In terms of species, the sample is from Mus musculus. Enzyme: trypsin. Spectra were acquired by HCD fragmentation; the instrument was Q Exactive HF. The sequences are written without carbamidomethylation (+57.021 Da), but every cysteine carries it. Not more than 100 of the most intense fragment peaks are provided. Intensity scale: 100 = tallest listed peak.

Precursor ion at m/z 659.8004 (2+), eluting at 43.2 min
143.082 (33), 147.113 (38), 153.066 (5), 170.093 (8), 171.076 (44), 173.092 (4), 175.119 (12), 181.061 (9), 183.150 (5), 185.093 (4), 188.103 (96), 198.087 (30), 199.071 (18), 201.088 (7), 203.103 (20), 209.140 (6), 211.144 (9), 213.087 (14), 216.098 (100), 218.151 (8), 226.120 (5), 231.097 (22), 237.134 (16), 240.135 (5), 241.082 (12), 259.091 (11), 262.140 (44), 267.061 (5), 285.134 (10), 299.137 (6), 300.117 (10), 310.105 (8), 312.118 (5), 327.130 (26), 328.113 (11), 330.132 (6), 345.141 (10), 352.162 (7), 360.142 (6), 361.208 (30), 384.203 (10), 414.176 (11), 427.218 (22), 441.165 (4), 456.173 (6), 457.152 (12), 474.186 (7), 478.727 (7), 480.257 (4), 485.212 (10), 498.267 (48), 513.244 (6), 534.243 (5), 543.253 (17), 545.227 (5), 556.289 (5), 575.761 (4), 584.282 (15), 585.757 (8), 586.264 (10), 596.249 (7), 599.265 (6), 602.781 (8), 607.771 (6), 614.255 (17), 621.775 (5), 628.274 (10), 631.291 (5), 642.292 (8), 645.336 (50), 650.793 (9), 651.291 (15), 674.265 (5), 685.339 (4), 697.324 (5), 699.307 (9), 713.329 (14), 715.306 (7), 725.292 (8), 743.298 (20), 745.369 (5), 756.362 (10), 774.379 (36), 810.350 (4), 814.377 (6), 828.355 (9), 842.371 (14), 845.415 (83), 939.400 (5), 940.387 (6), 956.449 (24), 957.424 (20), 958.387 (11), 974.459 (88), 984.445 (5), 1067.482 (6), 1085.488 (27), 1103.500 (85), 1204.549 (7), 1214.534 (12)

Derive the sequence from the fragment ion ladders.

The precursor at m/z 659.8004 with charge 2+ has a neutral mass of 1317.586 Da.

Starting from water plus a proton (19.018), the y series reads from the C-terminus:
y1 147.113: +128.095 = K
y2 262.140: +115.027 = D
y3 361.208: +99.068 = V
y4 498.267: +137.059 = H
y5 645.336: +147.069 = F
y6 774.379: +129.043 = E
y7 845.415: +71.036 = A
y8 974.459: +129.044 = E
y9 1103.500: +129.041 = E
y10 1204.549: +101.049 = T
Remainder from the last y ion to MH+: 114.04 = N

For the b series, read from the N-terminus and start from a proton (1.007):
b2 216.098: +215.091 = tentatively N + T, or Q + S, order unknown
b3 345.141: +129.043 = E
b4 474.186: +129.045 = E
b6 674.265: +200.079 = tentatively A + E, order unknown
b8 958.387: +284.122 = tentatively F + H, order unknown
Subtract the last b ion from the whole peptide (MH+, less water): 342.20 = tentatively R + W, order unknown

The sequence assigned to this spectrum is NTEEAEFHVDK, and its computed mass is 1317.584 Da.

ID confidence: 0.99
Labelled peaks: [(216.098, "b2"), (188.103, "a2"), (974.459, "y8"), (1103.500, "y9"), (845.415, "y7"), (645.336, "y5"), (498.267, "y4"), (262.140, "y2"), (147.113, "y1"), (774.379, "y6"), (198.087, "b2-18"), (361.208, "y3"), (1085.488, "y9-18"), (327.130, "b3-18"), (956.449, "y8-18"), (231.097, "int. TE"), (203.103, "int. TE-28"), (957.424, "y8-17"), (199.071, "b2-17"), (543.253, "y9-18^2"), (237.134, "int. HV"), (651.291, "prec-17^2"), (213.087, "int. TE-18"), (241.082, "int. EE-18"), (259.091, "int. EE"), (958.387, "b8"), (328.113, "b3-17"), (414.176, "int. EFH"), (756.362, "y6-18"), (345.141, "b3"), (285.134, "int. FH"), (485.212, "int. AEFH"), (384.203, "int. FHV"), (650.793, "prec-18^2"), (602.781, "y10^2"), (478.727, "y8-18^2"), (201.088, "int. EA"), (474.186, "b4"), (1204.549, "y10"), (352.162, "int. HVD"), (940.387, "b8-18"), (330.132, "int. EEA"), (360.142, "int. TEE"), (513.244, "int. EFHV"), (209.140, "int. HV-28"), (456.173, "b4-18"), (674.265, "b6"), (312.118, "int. EEA-18"), (480.257, "y4-18"), (173.092, "int. EA-28")]